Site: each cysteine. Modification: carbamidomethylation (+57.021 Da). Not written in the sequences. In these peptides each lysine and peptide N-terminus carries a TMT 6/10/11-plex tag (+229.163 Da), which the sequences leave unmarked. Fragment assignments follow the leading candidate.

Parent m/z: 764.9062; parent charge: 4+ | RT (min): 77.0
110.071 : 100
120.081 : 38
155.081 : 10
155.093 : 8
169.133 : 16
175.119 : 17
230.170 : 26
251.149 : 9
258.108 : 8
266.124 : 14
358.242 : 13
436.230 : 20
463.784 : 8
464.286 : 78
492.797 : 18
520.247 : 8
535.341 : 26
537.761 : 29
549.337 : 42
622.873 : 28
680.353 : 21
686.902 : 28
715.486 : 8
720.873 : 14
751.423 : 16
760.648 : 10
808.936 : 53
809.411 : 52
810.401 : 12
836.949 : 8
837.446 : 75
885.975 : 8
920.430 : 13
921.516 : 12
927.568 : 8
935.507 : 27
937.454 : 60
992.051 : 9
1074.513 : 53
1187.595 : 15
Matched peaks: 110.071 imm. H, 120.081 imm. F, 155.081 internal-GP, 175.119 y1, 230.170 cleaved tag, 251.149 internal-IH, 258.108 internal-QE, 266.124 internal-HQ, 358.242 b2²⁺, 436.230 y4, 464.286 b4²⁺, 492.797 b5²⁺, 537.761 y9²⁺, 549.337 b6²⁺, 622.873 b7²⁺, 680.353 y6, 686.902 b8²⁺, 715.486 b2, 720.873 y13²⁺, 751.423 b9²⁺, 760.648 prec-NH3⁴⁺, 808.936 b10²⁺, 837.446 b11²⁺, 885.975 b12²⁺, 920.430 y8-NH3, 927.568 b4, 935.507 b13²⁺, 937.454 y8, 992.051 b14²⁺, 1074.513 y9, 1187.595 y10
First choice: QKPDGIFQEDGPVIHQEMIGGFR
Estimated confidence: firm, 99%
Modifications: only the fixed ones
Elemental formula: C131[13C]8H216N34[15N]2O39S
Calculated mass: 3055.5955 Da
Precursor error: +0.1 ppm
Residues whose order the peaks leave open: Q1-K2, P3-D4, Q16-E17, M18-I19, G20-F22

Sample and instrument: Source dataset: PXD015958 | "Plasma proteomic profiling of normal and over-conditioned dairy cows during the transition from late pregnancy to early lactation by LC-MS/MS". The sample is from Bos taurus. Conditions of this sample: strain: Holstein; material: blood plasma. The proteins had been digested by trypsin. MS instrument: Q Exactive Plus.